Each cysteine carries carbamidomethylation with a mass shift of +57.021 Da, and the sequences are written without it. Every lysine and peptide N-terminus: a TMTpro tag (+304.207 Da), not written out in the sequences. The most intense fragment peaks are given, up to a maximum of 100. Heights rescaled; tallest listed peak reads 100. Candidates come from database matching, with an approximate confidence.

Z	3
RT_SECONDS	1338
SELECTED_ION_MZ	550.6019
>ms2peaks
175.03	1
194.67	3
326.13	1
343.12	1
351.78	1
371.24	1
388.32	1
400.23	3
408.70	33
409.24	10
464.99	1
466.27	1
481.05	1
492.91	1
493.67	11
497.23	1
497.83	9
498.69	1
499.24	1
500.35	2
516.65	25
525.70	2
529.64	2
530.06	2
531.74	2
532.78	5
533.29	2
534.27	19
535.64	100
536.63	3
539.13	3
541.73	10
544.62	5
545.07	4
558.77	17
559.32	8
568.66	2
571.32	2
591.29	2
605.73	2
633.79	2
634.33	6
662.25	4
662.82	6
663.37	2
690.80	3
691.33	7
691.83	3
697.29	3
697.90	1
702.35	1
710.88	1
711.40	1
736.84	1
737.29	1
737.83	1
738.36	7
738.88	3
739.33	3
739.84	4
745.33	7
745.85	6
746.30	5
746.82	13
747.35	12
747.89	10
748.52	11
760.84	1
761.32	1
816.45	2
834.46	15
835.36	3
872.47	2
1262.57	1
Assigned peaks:
* 194.67 = y3++
* 558.77 = y11++
* 534.27 = b3+
* 662.25 = b5+
* 834.46 = b7+
* 738.36 = b13++
* 408.70 = y7++ or b7-H2O++
* 835.36 = b7+ 13C
Call: GGDGAGDNNAEGRR
Probability: 99%
PTMs: only the fixed ones | Theoretical neutral mass: 1648.7838 Da | Bonds covered: 5 of 13 | Residues whose order the peaks leave open: G1-D3, G4-A5, G6-D7, N8-E11, G12-R13

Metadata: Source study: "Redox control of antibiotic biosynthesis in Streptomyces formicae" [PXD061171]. The sample was obtained from Streptomyces formicae. Sample conditions: material: whole-cell biomass; medium: SFM agar; time: 5 days growth. The enzyme used for digestion was trypsin. The fragmentation method was CID, and the measurements were made on Orbitrap Eclipse. MS2 resolution: low (0.5 m/z tolerance).